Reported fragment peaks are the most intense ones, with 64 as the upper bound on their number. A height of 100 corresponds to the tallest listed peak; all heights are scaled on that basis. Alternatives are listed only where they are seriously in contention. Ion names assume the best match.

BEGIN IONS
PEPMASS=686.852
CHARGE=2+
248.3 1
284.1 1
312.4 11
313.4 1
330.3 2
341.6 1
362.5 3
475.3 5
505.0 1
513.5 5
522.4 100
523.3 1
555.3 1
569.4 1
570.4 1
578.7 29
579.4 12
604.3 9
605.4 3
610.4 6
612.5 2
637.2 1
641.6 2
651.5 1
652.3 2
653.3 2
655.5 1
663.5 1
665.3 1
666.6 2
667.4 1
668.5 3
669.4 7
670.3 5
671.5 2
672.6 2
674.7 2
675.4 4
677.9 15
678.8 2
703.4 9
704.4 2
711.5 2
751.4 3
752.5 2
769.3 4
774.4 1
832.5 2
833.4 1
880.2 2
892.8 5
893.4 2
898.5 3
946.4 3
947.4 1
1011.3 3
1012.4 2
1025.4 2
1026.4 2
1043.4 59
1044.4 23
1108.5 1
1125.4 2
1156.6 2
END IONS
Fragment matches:
  312.4 b(3)-H2O
  475.3 y(4)
  522.4 y(9) 2+
  578.7 y(10) 2+
  604.3 y(5)
  605.4 y(5) iso1
  677.9 precursor-H2O 2+
  703.4 y(6)
  704.4 y(6) iso1
  751.4 b(7)-H2O
  769.3 b(7)
  832.5 y(7)
  833.4 y(7) iso1
  898.5 b(8)
  946.4 y(8)
  947.4 y(8) iso1
  1011.3 b(9)
  1012.4 b(9) iso1
  1026.4 y(9)-NH3
  1043.4 y(9)
  1044.4 y(9) iso1
  1156.6 y(10)
Candidate: DTLPNEVELNTK, almost certain
Explained intensity: 74%
Bond coverage: 8 of 11
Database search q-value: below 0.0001
Protein match: Proteasome subunit alpha type (BEMITA_LOCUS12030, A0A9P0F5X3)
Protein's organism: Bemisia tabaci
Measured neutral mass: 1371.689 Da
Stretches of unproven order: D1-T2, N10-K12

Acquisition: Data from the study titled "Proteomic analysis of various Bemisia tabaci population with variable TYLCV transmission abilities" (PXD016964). Material from Bemisia tabaci was analysed. Sample conditions: material: whole adult insects; medium: cotton seedlings. The sample was digested using trypsin. Spectra from LTQ Orbitrap Velos. Expect fragment mass errors of up to 0.5 m/z.